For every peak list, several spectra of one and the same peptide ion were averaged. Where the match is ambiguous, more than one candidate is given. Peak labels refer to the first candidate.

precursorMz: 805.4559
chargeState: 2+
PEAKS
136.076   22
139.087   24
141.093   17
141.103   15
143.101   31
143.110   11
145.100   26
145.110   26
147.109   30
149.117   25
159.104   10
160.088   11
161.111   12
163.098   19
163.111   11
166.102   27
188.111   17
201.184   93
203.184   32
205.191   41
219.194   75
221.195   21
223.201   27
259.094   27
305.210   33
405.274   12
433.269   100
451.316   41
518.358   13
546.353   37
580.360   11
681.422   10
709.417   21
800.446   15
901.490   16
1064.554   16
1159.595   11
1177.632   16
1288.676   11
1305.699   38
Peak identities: 433.269 (b1), 451.316 (y1), 546.353 (b2), 305.210 (intact tag), 136.076 (imm Y), 709.417 (b3), 1177.632 (y7), 1064.554 (y6), 901.490 (y5), 800.446 (y4), 518.358 (a2), 405.274 (a1), 580.360 (y2), 1159.595 (b7), 681.422 (a3)
Peptide: [iTRAQ8plex]-QLYTGYEK[iTRAQ8plex] - 99%
Modified residues: an iTRAQ 8-plex tag on the N-terminus and an iTRAQ 8-plex tag on K8 | Monoisotopic mass: 1608.8973 Da | Share of listed intensity explained: 36% | Bonds covered: 6 of 7 | Species: Escherichia coli

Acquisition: The sample is from Escherichia coli. Fragmentation: HCD.